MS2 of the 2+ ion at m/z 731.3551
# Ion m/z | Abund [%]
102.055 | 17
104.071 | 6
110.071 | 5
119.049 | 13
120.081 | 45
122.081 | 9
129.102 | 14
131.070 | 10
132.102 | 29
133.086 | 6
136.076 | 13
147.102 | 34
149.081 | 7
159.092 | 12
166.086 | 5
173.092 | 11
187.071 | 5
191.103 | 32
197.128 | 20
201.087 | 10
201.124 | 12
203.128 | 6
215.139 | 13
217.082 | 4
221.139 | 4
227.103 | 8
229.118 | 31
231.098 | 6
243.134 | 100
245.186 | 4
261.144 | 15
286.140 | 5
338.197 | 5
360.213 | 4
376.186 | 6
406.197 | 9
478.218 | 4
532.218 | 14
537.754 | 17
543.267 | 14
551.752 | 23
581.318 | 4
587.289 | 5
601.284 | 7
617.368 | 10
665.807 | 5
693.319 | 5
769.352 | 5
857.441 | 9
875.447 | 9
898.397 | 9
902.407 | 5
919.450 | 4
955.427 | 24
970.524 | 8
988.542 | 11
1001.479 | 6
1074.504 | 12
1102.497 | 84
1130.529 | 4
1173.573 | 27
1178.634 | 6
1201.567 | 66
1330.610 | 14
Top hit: AEWRPEEGFVEL
Estimated confidence: 0.99
Modifications: none | Molecular formula: C67H96N16O21 | Mass error: +1.4 ppm | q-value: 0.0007 | Protein: tRNA-splicing endonuclease subunit Sen54 (TSEN54, Q7Z6J9) | Residues the ladder does not order: A1-E2, W3-R4, P5-G8
Fragment annotation:
| m/z | ion |
|---|---|
| 243.13 | y2-18 |
| 1102.50 | b9 |
| 1201.57 | b10 |
| 120.08 | imm(F) |
| 229.12 | int(VE) |
| 132.10 | y1 |
| 1173.57 | a10 |
| 955.43 | b8 |
| 551.75 | b9^2 |
| 102.06 | imm(E) |
| 261.14 | y2 |
| 543.27 | b4 |
| 1330.61 | b11 |
| 201.12 | int(VE-28) |
| 1074.50 | a9 |
| 159.09 | imm(W) |
| 173.09 | a2 |
| 201.09 | b2 |
| 227.10 | int(PE) |
| 601.28 | b10^2 |
| 376.19 | int(FVE) |
| 665.81 | b11^2 |
| 187.07 | int(EG) |
| 360.21 | y3 |
| 478.22 | b8^2 |
| 919.45 | y8 |

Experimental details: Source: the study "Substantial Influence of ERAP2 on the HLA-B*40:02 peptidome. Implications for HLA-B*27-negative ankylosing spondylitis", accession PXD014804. The sample was taken from Homo sapiens. The sample: strain: HMy2.C1R transfected with HLA-B*40:02; material: B lymphoblastoid cells; extract: HLA class I-bound peptides (W6/32 immunoaffinity, acid elution). These are peptides measured without any protease digest. Fragment spectra were generated by HCD and measured on Q Exactive.